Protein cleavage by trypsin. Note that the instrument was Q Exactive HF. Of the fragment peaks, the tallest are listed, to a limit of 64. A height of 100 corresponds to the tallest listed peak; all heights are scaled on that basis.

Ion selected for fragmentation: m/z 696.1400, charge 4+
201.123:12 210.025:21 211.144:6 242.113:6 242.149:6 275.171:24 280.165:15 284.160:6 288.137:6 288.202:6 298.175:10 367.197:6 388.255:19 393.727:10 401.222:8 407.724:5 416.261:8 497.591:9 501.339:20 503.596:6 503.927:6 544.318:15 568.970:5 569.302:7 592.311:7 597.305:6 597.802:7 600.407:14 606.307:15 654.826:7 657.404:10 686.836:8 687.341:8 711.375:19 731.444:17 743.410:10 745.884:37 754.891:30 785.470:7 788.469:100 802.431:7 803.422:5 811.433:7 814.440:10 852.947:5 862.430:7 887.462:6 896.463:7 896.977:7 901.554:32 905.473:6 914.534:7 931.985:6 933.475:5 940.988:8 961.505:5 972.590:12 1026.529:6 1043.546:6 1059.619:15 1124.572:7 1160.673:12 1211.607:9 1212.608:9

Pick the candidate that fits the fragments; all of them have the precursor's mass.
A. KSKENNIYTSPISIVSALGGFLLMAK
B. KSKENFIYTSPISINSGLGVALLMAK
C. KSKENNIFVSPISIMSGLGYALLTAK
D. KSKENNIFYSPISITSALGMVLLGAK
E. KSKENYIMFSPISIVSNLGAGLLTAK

Answer: D
Matches among the b and y ions: 2 for A, 3 for B, 3 for C, 23 for D and 1 for E.

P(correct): 90%
Fragment annotation: y2-NH3 = 201.123; internal PI = 211.144; internal ALG = 242.149; y3 = 275.171; internal SPI-H2O = 280.165; internal GMV = 288.137; internal SPI = 298.175; y4 = 388.255; internal LGMV = 401.222; b7++ = 407.724; y5 = 501.339; b13+++ = 503.596; b13+++ iso1 = 503.927; b5-H2O = 569.302; b10-H2O++ = 597.305; b10-H2O++ iso1 = 597.802; y6 = 600.407; b10++ = 606.307; b11++ = 654.826; b12++ = 711.375; y7 = 731.444; b13-H2O++ = 745.884; b13++ = 754.891; y8 = 788.469; b14-H2O++ = 802.431; b14++ = 811.433; b7 = 814.440; b15-H2O++ = 852.947; b16-H2O++ = 896.463; y9 = 901.554; b16++ = 905.473; b17-H2O++ = 931.985; b17++ = 940.988; b8 = 961.505; y10 = 972.590; y11 = 1059.619; b9 = 1124.572; y12 = 1160.673; b10 = 1211.607; b10 iso1 = 1212.608